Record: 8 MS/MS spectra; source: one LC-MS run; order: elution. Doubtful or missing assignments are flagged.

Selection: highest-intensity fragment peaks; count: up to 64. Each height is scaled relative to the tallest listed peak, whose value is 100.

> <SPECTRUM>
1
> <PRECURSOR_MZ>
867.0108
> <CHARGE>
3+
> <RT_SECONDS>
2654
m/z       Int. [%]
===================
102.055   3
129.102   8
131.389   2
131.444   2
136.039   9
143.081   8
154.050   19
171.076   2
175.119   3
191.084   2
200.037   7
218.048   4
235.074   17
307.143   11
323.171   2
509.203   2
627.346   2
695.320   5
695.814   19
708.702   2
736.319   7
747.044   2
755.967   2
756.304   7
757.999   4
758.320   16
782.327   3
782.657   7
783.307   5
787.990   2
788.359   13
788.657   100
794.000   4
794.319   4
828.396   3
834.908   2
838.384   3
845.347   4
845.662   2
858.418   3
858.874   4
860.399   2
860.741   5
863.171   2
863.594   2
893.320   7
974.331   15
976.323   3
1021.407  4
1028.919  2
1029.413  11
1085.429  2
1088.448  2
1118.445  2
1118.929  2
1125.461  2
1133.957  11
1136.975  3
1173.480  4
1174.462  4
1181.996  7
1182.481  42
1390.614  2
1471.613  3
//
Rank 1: SM[Oxidation]PPQC[Carbamidomethyl]SC[Carbamidomethyl]EDIRLN[Deamidated]SC[Carbamidomethyl]HSDC[Carbamidomethyl]K with an M+1 precursor
Posterior probability: 0.75
Close rivals: n/a
Explained peaks: 102.06: immonium E; 129.10: y1-H2O; 171.08: b2-CH4SO; 235.07: b2; 307.14: y2; 323.17: int. PPQ; 509.20: y4; 695.81: y11²⁺; 756.30: y18³⁺; 788.66: y19³⁺; 845.35: precursor-CH4SO³⁺; 893.32: y7; 1021.41: y16²⁺; 1085.43: y17²⁺; 1133.96: y18²⁺; 1173.48: y19-H2O²⁺; 1182.48: y19²⁺; 1390.61: y11

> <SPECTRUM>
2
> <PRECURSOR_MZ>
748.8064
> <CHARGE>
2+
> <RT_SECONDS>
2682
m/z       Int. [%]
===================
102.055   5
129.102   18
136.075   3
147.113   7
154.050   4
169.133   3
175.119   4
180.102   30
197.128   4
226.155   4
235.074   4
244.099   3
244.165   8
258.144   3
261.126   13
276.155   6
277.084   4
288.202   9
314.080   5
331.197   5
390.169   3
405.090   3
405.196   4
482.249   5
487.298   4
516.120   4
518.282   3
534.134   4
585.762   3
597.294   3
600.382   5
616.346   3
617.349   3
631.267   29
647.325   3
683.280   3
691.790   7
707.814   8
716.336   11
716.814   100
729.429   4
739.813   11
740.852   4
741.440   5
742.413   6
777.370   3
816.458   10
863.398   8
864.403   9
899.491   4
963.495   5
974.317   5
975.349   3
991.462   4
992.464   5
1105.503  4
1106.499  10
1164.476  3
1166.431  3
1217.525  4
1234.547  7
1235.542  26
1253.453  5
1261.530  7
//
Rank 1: C[Pyro-carbamidomethyl]C[Carbamidomethyl]TEM[Oxidation]SELRSPK
Posterior probability: 0.90
Close rivals: n/a
Explained peaks: 102.06: immonium E; 129.10: y1-H2O; 147.11: y1; 226.16: y2-H2O; 244.17: y2; 331.20: y3; 405.09: b3; 482.25: y8²⁺; 487.30: y4; 516.12: b4-H2O; 534.13: b4; 597.29: y10²⁺; 600.38: y5; 716.81: precursor-CH4SO²⁺; 729.43: y6; 739.81: precursor-H2O²⁺; 816.46: y7; 899.49: y8-CH4SO; 963.50: y8; 1166.43: b9; 1253.45: b10

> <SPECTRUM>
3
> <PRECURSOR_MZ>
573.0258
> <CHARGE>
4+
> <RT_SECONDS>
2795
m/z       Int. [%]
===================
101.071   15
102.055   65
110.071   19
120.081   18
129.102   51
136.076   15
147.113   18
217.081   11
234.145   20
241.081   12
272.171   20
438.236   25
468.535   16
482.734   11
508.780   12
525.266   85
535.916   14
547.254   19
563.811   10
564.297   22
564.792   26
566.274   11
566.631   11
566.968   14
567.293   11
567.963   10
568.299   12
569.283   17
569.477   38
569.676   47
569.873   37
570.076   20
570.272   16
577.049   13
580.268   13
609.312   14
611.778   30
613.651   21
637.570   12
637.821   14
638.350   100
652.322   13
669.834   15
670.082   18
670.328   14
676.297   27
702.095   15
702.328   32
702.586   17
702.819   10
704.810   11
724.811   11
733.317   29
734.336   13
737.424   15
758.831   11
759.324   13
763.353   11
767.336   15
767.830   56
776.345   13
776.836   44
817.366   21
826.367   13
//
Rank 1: KQ[Deamidated]GQHQQQEEEGGSVLSGFSK
Posterior probability: 0.25
Close rivals: KQGQHQ[Deamidated]QQEEEGGSVLSGFSK (prob. 0.20); KQGQHQQ[Deamidated]QEEEGGSVLSGFSK (prob. 0.20); KQGQHQQQ[Deamidated]EEEGGSVLSGFSK (prob. 0.15)
Explained peaks (top candidate): 101.07: immonium Q; 102.06: immonium E; 110.07: immonium H; 120.08: immonium F; 129.10: y1-H2O; 147.11: y1; 234.15: y2; 438.24: y4; 482.73: b8²⁺; 525.27: y5; 547.25: b9²⁺; 611.78: b10²⁺; 638.35: y6; 676.30: b11²⁺; 704.81: b12²⁺; 724.81: b13-NH3²⁺; 733.32: b13²⁺; 737.42: y7; 767.83: b14-H2O²⁺; 776.84: b14²⁺; 817.37: b15-H2O²⁺; 826.37: b15²⁺

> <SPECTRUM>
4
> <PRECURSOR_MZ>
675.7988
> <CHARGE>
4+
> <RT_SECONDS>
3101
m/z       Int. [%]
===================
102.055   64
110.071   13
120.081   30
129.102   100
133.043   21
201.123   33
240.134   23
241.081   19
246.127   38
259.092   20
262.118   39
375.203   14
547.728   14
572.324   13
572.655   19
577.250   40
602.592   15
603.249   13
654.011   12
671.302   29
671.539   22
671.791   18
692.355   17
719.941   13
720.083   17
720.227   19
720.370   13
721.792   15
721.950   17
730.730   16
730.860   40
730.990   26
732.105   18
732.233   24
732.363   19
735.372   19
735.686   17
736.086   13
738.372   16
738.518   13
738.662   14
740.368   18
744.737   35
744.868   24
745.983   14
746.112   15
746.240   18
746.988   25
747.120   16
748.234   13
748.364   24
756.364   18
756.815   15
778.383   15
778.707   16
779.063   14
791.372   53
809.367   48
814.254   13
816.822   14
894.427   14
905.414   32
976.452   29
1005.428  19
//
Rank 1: none found

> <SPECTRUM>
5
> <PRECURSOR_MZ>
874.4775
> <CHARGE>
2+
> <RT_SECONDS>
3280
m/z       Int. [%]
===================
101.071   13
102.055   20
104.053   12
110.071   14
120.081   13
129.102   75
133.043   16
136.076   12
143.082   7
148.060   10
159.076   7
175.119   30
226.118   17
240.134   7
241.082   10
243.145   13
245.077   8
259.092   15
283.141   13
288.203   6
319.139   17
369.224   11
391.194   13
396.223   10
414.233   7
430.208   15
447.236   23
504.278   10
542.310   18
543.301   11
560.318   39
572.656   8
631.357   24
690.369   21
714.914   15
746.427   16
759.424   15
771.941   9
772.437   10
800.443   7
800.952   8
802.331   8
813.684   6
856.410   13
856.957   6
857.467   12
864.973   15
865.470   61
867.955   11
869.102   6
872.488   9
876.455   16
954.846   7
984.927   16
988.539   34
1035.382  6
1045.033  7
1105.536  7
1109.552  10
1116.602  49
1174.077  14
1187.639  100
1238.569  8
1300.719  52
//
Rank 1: FGNKLAQIENKLSER with an M+1 precursor
Posterior probability: 0.99
Close rivals: n/a
Explained peaks: 101.07: immonium Q; 102.06: immonium E; 120.08: immonium F; 175.12: y1; 243.15: int. NK; 319.14: b3; 391.19: y3; 430.21: b4-NH3; 447.24: b4; 504.28: y4; 542.31: b5-H2O; 543.30: b5-NH3; 560.32: b5; 631.36: b6; 714.91: y12²⁺; 746.43: y6; 759.42: b7; 771.94: y13²⁺; 772.44: y13²⁺+i; 800.44: y14²⁺; 864.97: precursor-H2O²⁺; 865.47: precursor-NH3²⁺; 872.49: b8; 988.54: y8; 1116.60: y9; 1187.64: y10; 1300.72: y11

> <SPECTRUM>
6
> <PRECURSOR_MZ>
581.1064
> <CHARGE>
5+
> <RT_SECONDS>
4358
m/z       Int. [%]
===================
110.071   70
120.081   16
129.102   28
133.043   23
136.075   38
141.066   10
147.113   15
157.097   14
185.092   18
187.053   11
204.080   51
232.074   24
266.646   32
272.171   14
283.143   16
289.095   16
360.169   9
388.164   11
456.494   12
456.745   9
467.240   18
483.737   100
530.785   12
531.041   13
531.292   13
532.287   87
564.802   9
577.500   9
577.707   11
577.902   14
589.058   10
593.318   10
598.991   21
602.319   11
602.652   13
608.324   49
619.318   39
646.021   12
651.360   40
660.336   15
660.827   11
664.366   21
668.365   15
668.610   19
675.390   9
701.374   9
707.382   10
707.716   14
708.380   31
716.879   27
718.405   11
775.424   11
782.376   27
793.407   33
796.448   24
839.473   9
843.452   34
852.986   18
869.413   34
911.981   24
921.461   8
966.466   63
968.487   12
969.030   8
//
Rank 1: C[Carbamidomethyl]AGVTVSKLTLNRN[Deamidated]GLHLPSYSPYPR
Posterior probability: 0.60
Close rivals: C[Carbamidomethyl]AGVTVSKLTLN[Deamidated]RNGLHLPSYSPYPR (prob. 0.25)
Explained peaks (top candidate): 110.07: immonium H; 129.10: int. GV-CO; 133.04: a1; 136.08: immonium Y; 157.10: int. GV; 185.09: int. PS; 204.08: a2; 232.07: b2; 266.65: y4²⁺; 272.17: y2; 289.10: b3; 360.17: a4; 388.16: b4; 483.74: y8²⁺; 532.29: y4; 577.50: precursor-H2O⁵⁺; 608.32: b17³⁺; 619.32: y5; 646.02: b18³⁺; 707.38: b20³⁺; 707.72: b20³⁺+i; 782.38: y6; 843.45: b16²⁺; 869.41: y7; 911.98: b17²⁺; 966.47: y8

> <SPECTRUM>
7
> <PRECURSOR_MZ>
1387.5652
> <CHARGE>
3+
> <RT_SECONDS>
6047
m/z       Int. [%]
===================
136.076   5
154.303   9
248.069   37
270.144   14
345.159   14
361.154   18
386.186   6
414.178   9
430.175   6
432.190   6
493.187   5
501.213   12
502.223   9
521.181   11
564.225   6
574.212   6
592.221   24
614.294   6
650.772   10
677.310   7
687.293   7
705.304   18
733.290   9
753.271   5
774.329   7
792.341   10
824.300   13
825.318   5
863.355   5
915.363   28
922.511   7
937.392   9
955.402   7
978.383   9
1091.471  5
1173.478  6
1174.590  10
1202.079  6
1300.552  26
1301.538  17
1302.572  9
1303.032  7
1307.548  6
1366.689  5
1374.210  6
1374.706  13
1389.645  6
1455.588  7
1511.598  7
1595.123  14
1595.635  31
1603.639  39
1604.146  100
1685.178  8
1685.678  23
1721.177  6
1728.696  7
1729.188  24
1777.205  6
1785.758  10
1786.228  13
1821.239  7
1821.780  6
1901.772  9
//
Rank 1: SC[Carbamidomethyl]IC[Carbamidomethyl]ALSYPAQC[Carbamidomethyl]FC[Carbamidomethyl]VDITDFC[Carbamidomethyl]YEPC[Carbamidomethyl]KPS[Dehydrated]EDDKEN
Posterior probability: 0.10
Close rivals: SC[Carbamidomethyl]IC[Carbamidomethyl]ALSYPAQC[Carbamidomethyl]FC[Carbamidomethyl]VDITDFC[Carbamidomethyl]YEPC[Carbamidomethyl]KPSE[Dehydrated]DDKEN (prob. 0.05); SC[Carbamidomethyl]IC[Carbamidomethyl]ALSYPAQC[Carbamidomethyl]FC[Carbamidomethyl]VDITDFC[Carbamidomethyl]YEPC[Carbamidomethyl]KPSEDDKE[Dehydrated]N (prob. 0.05); SC[Carbamidomethyl]IC[Carbamidomethyl]ALSYPAQC[Carbamidomethyl]FC[Carbamidomethyl]VDITDFC[Carbamidomethyl]YEPC[Carbamidomethyl]KPSED[Dehydrated]DKEN (prob. 0.05)
Explained peaks (top candidate): 136.08: immonium Y; 248.07: b2; 345.16: int. IC[Carbamidomethyl]A; 361.15: b3; 386.19: int. PC[Carbamidomethyl]K; 432.19: int. C[Carbamidomethyl]ALS; 493.19: a4; 521.18: b4; 564.23: a5; 574.21: b5-H2O; 592.22: b5; 650.77: y11²⁺; 677.31: a6; 687.29: b6-H2O; 705.30: b6; 774.33: b7-H2O; 792.34: b7; 915.36: y8; 937.39: b8-H2O; 955.40: b8; 1300.55: y11; 1455.59: y23²⁺; 1595.12: y26-NH3²⁺; 1595.64: y26-NH3²⁺+i; 1603.64: y26²⁺; 1604.15: y26²⁺+i; 1685.18: y27²⁺; 1685.68: y27²⁺+i; 1728.70: y28²⁺; 1729.19: y28²⁺+i

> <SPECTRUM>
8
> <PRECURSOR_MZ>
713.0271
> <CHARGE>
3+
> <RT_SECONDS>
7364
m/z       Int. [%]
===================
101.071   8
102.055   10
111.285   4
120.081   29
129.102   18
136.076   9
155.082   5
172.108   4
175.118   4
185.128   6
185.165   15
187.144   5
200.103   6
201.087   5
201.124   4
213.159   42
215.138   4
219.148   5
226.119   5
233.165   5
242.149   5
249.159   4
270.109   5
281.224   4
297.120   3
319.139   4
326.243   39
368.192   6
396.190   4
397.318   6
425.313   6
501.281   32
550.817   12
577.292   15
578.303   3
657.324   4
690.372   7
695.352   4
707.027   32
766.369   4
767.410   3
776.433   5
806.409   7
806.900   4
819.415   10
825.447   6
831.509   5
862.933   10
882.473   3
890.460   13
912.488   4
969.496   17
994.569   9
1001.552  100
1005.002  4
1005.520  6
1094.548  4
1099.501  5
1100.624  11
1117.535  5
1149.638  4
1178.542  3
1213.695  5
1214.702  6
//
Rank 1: QAGGVLDAIGETIAEIAETTR with a sodium ion in place of a proton (+21.982 Da) (unlocalised)
Posterior probability: 0.90
Close rivals: n/a
Explained peaks: 101.07: a1; 102.06: immonium E; 172.11: a2; 175.12: y1; 200.10: b2; 242.15: int. AIG; 297.12: b4-NH3; 396.19: b5-NH3; 577.29: y5; 690.37: y6; 707.03: precursor-H2O³⁺; 806.41: y15²⁺; 819.42: y7; 825.45: b9; 862.93: y16²⁺; 882.47: b10; 890.46: y8; 912.49: y17²⁺; 969.50: y19²⁺; 1005.00: y20²⁺; 1117.54: b12-NH3

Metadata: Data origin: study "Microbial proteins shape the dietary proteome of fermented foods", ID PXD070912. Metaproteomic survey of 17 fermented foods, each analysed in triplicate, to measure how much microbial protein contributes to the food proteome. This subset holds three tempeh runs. The sample: material: tempeh; extract: SDS lysate, S-Trap tryptic peptides. The protein sample was treated with trypsin for digestion. MS/MS on Orbitrap Exploris 480, fragmentation by HCD.